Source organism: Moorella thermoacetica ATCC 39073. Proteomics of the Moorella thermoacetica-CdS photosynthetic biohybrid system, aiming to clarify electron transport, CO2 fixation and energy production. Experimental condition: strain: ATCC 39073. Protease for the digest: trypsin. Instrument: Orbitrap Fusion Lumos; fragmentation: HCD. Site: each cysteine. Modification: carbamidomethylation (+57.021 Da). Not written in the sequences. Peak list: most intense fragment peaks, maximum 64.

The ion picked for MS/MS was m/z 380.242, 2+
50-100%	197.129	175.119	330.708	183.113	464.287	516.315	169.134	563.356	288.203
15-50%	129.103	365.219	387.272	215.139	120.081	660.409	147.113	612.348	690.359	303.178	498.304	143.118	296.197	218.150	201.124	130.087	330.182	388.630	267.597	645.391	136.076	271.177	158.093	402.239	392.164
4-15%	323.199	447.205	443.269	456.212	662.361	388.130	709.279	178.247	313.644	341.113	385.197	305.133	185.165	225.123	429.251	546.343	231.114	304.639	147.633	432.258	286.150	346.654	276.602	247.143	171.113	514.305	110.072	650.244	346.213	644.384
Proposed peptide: VPVVFAK (very strong)
PTMs: none | Calculated monoisotopic mass: 758.4691 Da | Matched intensity: 42% | Cleavages seen: 6 of 6
Ion assignments:
* 147.113 = y(1)
* 218.150 = y(2)
* 365.219 = y(3)
* 464.287 = y(4)
* 563.356 = y(5)
* 660.409 = y(6)
* 330.708 = y(6) 2+
* 197.129 = b(2)
* 296.197 = b(3)
* 129.103 = y(1)-H2O
* 130.087 = y(1)-NH3
* 201.124 = y(2)-NH3
* 169.134 = a(2)
* 346.213 = internal VVF
* 443.269 = internal PVVF
* 514.305 = internal PVVFA
* 120.081 = Imm-F